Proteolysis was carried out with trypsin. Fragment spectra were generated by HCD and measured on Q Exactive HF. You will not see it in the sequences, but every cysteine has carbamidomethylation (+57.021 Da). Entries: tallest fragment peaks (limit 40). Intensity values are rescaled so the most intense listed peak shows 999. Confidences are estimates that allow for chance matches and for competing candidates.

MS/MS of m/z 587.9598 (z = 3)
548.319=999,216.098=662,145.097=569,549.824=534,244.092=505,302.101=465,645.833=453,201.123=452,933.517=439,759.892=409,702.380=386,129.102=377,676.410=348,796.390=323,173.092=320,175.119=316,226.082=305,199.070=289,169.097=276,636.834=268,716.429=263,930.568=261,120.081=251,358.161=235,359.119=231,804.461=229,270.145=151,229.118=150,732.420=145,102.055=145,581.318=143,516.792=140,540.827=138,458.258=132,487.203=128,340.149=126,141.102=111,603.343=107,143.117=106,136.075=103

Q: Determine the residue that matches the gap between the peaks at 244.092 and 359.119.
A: The peaks are 115.027 apart, matching aspartate (D) with residue mass 115.027.

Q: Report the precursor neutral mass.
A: By the relation M = (m/z − 1.00728) × 3, M is 1760.858 Da.

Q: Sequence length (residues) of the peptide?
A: The peptide has 14 residues.

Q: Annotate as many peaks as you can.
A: 175.119 y1, 548.319 y4, 676.410 y5, 804.461 y6, 933.517 y7, 516.792 y8++, 581.318 y9++, 645.833 y10++, 702.380 y11++, 759.892 y12++, 244.092 b2, 359.119 b3, 458.258 y7-H2O++, 636.834 y10-H2O++, 226.082 b2-H2O, 216.098 a2, 201.123 int DI-CO, 229.118 int DI, 340.149 int EDI-H2O, 358.161 int EDI, 487.203 int EDIE, 102.055 imm(E), 136.075 imm(Y)

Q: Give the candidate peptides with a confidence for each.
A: NEDIEEVEQKPYIR
Confidence in the match: confident, 99%
Other candidates: none found